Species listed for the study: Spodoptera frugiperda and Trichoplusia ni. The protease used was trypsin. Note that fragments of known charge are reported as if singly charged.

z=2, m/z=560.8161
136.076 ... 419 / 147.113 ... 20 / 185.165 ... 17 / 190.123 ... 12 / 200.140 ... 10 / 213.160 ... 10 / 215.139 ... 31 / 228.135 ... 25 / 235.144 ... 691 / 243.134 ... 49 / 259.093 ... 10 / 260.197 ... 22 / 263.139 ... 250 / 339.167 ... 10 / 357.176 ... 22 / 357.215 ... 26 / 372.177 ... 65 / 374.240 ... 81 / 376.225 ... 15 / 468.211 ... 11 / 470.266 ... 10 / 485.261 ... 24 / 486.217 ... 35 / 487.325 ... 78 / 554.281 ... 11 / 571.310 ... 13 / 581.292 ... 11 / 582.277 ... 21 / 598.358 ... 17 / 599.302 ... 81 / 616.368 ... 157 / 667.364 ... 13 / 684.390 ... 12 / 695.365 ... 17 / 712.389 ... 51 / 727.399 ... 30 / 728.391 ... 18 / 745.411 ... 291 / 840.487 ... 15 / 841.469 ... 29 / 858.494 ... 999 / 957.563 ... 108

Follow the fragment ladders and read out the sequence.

Precursor m/z 560.8161, charge 2+, neutral mass 1119.618 Da.

Series: y; read from: C-terminus; start: water plus a proton (19.018):
y1 147.113: +128.095 = K
y2 260.197: +113.084 = L/I
y3 374.240: +114.043 = N
y4 487.325: +113.085 = L/I
y5 616.368: +129.043 = E
y6 745.411: +129.043 = E
y7 858.494: +113.083 = L/I
y8 957.563: +99.069 = V
From the end of the y ladder to the whole peptide (MH+): 163.06 = Y

In the b series, reading runs from the N-terminus and begins at a proton (1.007):
b2 263.139: +262.132 = possibly V + Y
b3 376.225: +113.086 = L/I

Matched to YVLEELNIK, 1119.618 Da calc. The mass differences alone cannot distinguish L from I.

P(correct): 0.99
Peaks accounted for: 858.494 y7+; 235.144 a2+; 136.076 immonium Y; 745.411 y6+; 263.139 b2+; 616.368 y5+; 957.563 y8+; 374.240 y3+; 487.325 y4+; 372.177 LEE internal; 243.134 LE internal; 486.217 EELN internal; 215.139 LE-CO internal; 727.399 y6-H2O+; 841.469 y7-NH3+; 357.215 y3-NH3+; 228.135 LN internal; 485.261 LEEL internal; 260.197 y2+; 357.176 ELN internal; 147.113 y1+; 728.391 y6-NH3+; 185.165 VL-CO internal; 598.358 y5-H2O+; 376.225 b3+; 840.487 y7-H2O+; 339.167 ELN-H2O internal; 213.160 VL internal; 259.093 EE internal; 200.140 LN-CO internal